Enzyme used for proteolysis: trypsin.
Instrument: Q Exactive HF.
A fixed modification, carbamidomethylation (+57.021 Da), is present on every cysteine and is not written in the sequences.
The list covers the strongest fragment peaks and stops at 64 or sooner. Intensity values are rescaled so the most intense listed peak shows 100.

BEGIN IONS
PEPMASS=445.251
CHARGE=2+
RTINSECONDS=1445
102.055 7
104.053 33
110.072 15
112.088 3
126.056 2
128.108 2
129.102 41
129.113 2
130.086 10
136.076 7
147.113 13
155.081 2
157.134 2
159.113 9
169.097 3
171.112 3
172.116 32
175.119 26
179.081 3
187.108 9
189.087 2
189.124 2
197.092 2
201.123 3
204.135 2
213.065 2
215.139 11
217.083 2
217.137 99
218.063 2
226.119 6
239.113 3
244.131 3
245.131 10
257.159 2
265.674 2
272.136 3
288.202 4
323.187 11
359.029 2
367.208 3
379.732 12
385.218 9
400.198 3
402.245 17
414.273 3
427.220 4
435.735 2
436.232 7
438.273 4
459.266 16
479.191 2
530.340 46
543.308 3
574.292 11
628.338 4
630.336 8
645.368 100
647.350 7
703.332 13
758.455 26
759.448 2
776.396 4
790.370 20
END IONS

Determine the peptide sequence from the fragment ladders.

Precursor: m/z 445.251; charge: 2+; neutral mass: 888.487 Da.

y ions: C-terminus first, starting mass water plus a proton (19.018):
y1 175.119: +156.101 = R
y2 288.202: +113.083 = L/I
y3 402.245: +114.043 = N
y4 530.340: +128.095 = K
y5 645.368: +115.028 = D
y6 758.455: +113.087 = L/I
The last y ion falls 131.04 short of MH+, which corresponds to M

Peptide match MIDKNLR; calc. mass 888.485 Da. The masses do not tell L from I, so that choice is not read from the ladders.

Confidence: 99%
Identified fragments: 104.05 [immonium M] | 112.09 [immonium R-NH3] | 129.11 [immonium R] | 175.12 [y1] | 217.14 [a2] | 244.13 [DK internal] | 245.13 [b2] | 257.16 [y4-NH3++] | 265.67 [y4++] | 288.20 [y2] | 323.19 [y5++] | 379.73 [y6++] | 385.22 [y3-NH3] | 402.25 [y3] | 530.34 [y4] | 628.34 [y5-NH3] | 645.37 [y5] | 758.46 [y6]